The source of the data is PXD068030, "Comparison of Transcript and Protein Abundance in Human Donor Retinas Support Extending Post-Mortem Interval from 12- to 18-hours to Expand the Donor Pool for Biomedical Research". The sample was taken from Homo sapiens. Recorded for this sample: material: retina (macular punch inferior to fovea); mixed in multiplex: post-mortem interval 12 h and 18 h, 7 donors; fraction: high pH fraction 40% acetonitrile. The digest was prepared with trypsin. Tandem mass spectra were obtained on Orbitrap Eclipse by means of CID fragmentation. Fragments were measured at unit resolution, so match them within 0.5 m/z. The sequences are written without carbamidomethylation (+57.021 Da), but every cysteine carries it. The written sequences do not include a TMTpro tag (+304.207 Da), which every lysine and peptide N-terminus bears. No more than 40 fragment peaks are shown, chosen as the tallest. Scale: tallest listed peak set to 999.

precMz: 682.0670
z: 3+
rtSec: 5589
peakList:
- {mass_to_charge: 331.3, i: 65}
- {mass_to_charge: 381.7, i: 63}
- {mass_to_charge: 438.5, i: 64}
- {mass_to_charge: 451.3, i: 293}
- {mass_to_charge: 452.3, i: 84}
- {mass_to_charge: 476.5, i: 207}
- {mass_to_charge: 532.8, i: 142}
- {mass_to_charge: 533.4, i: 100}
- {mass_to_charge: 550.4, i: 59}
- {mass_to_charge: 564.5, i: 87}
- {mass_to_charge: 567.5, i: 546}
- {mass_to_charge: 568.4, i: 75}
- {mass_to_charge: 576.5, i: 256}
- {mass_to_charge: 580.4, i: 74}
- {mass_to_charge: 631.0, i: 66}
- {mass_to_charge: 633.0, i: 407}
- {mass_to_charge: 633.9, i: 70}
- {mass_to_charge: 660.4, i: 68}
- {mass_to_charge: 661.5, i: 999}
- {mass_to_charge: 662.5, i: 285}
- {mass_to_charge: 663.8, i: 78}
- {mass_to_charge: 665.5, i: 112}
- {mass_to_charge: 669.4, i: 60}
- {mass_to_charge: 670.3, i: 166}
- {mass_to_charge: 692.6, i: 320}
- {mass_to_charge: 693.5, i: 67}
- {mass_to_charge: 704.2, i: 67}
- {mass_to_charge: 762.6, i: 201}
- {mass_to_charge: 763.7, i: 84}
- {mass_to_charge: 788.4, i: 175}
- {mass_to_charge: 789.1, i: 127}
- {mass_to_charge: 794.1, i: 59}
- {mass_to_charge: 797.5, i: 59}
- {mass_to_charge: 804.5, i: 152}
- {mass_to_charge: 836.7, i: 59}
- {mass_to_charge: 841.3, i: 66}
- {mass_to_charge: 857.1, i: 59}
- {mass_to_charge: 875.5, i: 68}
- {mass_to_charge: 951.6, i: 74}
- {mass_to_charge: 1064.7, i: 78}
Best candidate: MAPTVFLSMTPLK, 99%
Molecular formula: C82[13C]14H160N16[15N]4O23S2
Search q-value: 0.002
Protein: Sideroflexin-4 (SFXN4, Q6P4A7)
Position in protein: 117-129
Measured neutral mass: 2043.179 Da
Residues whose order the peaks leave open: M1-T4
Interpreted peaks: y3 = 661.5; b8-H2O++ = 567.5; b9-H2O++ = 633.0; b10++ = 692.6; y1 = 451.3; y3 isotope = 662.5; b8++ = 576.5; b6++ = 476.5; y4 = 762.6; y9++ = 670.3; b5 = 804.5; b7++ = 532.8; y2 = 564.5; y4 isotope = 763.7; y1 isotope = 452.3; b7 = 1064.7; b6 = 951.6; y5-H2O = 875.5; y3++ = 331.3; y4++ = 381.7; b12++ = 797.5